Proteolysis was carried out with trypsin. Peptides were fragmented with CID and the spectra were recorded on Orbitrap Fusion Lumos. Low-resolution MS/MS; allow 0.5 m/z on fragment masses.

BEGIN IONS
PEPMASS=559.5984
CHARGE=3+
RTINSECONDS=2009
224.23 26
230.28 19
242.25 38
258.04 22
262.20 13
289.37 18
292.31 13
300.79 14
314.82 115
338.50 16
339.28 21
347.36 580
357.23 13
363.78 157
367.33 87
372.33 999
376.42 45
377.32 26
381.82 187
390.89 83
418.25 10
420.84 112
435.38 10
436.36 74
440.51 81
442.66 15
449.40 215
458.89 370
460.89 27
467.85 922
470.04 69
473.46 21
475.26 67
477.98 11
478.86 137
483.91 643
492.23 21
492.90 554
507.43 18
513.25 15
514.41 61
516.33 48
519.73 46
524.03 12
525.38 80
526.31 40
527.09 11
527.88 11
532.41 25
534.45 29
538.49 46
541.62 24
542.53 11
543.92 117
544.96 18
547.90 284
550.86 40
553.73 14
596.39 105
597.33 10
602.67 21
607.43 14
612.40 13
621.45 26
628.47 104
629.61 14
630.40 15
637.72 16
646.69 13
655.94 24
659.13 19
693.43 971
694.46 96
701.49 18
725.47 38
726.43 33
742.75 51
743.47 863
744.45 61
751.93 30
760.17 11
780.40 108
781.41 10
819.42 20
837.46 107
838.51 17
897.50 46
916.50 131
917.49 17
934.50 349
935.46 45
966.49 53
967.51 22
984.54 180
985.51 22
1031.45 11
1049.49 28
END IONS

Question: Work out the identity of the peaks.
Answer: 436.36 y3 +FNR | 596.39 y4 +C[Carbamidomethyl] | 693.43 y5 +P | 347.36 y5^2 | 780.40 y6 +S | 390.89 y6^2 | 837.46 y7 +G | 934.50 y8 +P | 467.85 y8^2 | 1049.49 y9 +D | 525.38 y9^2 | 655.94 y11^2 +FN | 367.33 b1 +[TMT6plex]-H | 514.41 b2 +F | 628.47 b3 +N | 314.82 b3^2 | 743.47 b4 +D | 372.33 b4^2 | 420.84 b5^2 +P | 897.50 b6 +G | 449.40 b6^2 | 984.54 b7 +S | 492.90 b7^2 | 621.45 b9^2 +PC[Carbamidomethyl] | 751.93 b11^2 +FN | 381.82 y6-H2O^2 | 916.50 y8-H2O | 458.89 y8-H2O^2 | 725.47 b4-H2O | 440.51 b6-H2O^2 | 483.91 b7-H2O^2 | 339.28 a1 | 597.33 y4 iso1 | 629.61 b3 iso1 | 694.46 y5 iso1 | 744.45 b4 iso1 | 781.41 y6 iso1 | 838.51 y7 iso1 | 917.49 y8-H2O iso1 | 935.46 y8 iso1 | 985.51 b7 iso1

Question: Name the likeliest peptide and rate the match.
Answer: [TMT6plex]-HFNDPGSPC[Carbamidomethyl]FNR
Assignment confidence: almost certain

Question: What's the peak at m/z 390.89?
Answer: The ion y6^2 accounts for m/z 390.89: the last 6 residues (SPCFNR), charge 2+.

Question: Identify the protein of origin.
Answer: E3 ubiquitin-protein ligase RNF14 (RNF14, Q9UBS8), residues 445 to 456.